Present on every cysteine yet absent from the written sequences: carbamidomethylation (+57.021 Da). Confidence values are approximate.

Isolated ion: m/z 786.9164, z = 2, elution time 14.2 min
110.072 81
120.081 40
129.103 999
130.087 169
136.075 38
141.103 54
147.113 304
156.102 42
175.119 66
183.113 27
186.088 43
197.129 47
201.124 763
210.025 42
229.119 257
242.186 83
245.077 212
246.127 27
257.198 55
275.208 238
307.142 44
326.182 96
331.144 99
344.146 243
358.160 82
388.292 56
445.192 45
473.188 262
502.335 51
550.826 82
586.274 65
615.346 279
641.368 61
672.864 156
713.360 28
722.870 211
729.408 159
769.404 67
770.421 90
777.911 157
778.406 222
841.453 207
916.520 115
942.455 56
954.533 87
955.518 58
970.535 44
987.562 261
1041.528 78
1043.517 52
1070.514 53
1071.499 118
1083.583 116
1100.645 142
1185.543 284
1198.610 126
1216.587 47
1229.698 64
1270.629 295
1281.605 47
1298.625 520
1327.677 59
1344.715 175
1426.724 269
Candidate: DIDELAERENLKK
Match confidence: 0.99
Competing matches: n/a
Chemical formula: C66H113N19O25; Theoretical neutral mass: 1571.8155 Da; Precursor error: +1.7 ppm; Explained intensity: 78%; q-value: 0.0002; Source protein: Glideosome-associated protein 45 (GAP45, Q8I5I8); Protein's organism: Plasmodium falciparum; Neutral mass: 1571.818 Da; Residues the ladder does not order: E7-R8
Annotation: {"y1-H2O": 129.103, "a2": 201.124, "b11": 1298.625, "y1": 147.113, "a11": 1270.629, "b10": 1185.543, "y10++": 615.346, "b12": 1426.724, "b4": 473.188, "y8": 987.562, "b2": 229.119, "b3": 344.146, "y2": 275.208, "precursor-NH3++": 778.406, "internal DE": 245.077, "y11": 1344.715, "y1-NH3": 130.087, "y12++": 729.408, "precursor-H2O++": 777.911, "y11++": 672.864, "y9": 1100.645, "b9": 1071.499, "y7": 916.520, "internal LK": 242.186, "internal IDE": 358.160, "y9++": 550.826, "b5": 586.274, "y10": 1229.698, "y11-NH3": 1327.677, "b8": 942.455, "y3": 388.292, "y2-H2O": 257.198, "y4": 502.335, "b11-NH3": 1281.605, "a4": 445.192, "y8-NH3": 970.535}

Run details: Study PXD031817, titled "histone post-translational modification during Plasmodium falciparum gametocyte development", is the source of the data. Organism(s): Plasmodium falciparum 3D7. Sample conditions: strain: 3D7; material: gametocytes; extract: acid-extracted histones, in-gel digest. Enzymatic digestion was performed using trypsin. Source instrument: Q Exactive Plus.